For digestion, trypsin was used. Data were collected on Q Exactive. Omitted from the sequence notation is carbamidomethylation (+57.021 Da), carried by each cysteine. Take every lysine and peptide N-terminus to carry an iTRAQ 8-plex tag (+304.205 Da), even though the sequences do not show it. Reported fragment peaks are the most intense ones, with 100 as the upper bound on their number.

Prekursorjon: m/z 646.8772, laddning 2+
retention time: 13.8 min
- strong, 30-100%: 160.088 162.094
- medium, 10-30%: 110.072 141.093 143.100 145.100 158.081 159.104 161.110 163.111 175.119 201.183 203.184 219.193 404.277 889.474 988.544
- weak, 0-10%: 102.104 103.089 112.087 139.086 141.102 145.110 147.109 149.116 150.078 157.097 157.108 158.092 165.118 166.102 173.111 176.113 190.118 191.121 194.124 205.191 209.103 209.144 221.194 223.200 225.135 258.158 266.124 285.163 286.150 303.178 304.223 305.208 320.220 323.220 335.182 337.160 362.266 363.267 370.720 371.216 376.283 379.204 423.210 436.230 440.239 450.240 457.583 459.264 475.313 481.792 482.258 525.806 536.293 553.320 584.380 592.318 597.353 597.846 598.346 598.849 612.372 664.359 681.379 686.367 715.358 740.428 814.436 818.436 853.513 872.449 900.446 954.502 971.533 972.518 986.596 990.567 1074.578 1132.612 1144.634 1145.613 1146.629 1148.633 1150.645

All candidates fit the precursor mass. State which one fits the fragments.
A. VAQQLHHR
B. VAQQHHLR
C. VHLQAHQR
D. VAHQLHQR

D, i.e. VAHQLHQR.

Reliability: 0.99
Fragment ions: y(1) (175.119), Imm-H (110.072), b(1) (404.277), y(7) (889.474), y(6) (818.436), y(3) (440.239), y(5) (681.379), b(2) (475.313), y(4) (553.320), a(1) (376.283), y(3)-NH3 (423.210), y(1)-NH3 (158.092), b(3) (612.372), b(6) (990.567), AHQ internal (337.160), b(4) (740.428), y(2)-NH3 (286.150), y(2) (303.178), y(4)-NH3 (536.293), b(4) 2+ (370.720), b(5) (853.513), y(5)-NH3 (664.359), Imm-R-NH3 (112.087), a(3) (584.380), y(1)-H2O (157.108), y(7)-NH3 (872.449)